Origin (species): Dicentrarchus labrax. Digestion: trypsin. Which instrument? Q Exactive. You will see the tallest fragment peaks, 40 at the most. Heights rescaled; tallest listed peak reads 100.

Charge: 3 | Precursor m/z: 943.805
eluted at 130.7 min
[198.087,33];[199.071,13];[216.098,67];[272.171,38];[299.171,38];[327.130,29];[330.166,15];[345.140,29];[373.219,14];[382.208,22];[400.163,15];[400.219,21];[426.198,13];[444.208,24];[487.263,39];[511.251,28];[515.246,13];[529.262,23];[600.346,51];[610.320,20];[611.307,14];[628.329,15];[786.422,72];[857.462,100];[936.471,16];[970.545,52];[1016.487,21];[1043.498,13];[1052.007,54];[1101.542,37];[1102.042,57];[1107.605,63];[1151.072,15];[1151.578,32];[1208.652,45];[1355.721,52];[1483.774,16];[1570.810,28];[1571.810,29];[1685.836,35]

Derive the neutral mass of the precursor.
Evaluating 3 × (m/z − 1.00728) gives 2828.393 Da.

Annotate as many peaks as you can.
internal NT-H2O	198.087
internal NT	216.098
y2	272.171
b3	299.171
internal NTE-H2O	327.130
internal TEV	330.166
internal NTE	345.140
y3	373.219
b4-H2O	382.208
b4	400.219
internal NTEV	444.208
y4	487.263
b5-H2O	511.251
b5	529.262
y5	600.346
b6-H2O	610.320
b6-NH3	611.307
b6	628.329
y6	786.422
y7	857.462
y16(2+)	936.471
y8	970.545
y17(2+)	1016.487
y18-NH3(2+)	1043.498
y18(2+)	1052.007
y19(2+)	1101.542
y19(2+) M+1	1102.042
y9	1107.605
y20(2+)	1151.072
y20(2+) M+1	1151.578
y10	1208.652
y11	1355.721
y12	1483.774
y13	1570.810
y13 M+1	1571.810
y14	1685.836

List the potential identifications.
1. AINTEVVAC(cam)SVDSQFTHLAWINTPR - 99%

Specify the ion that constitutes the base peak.
The ion at m/z 857.462 is y7, corresponding to the last 7 residues (AWINTPR), charge 1+.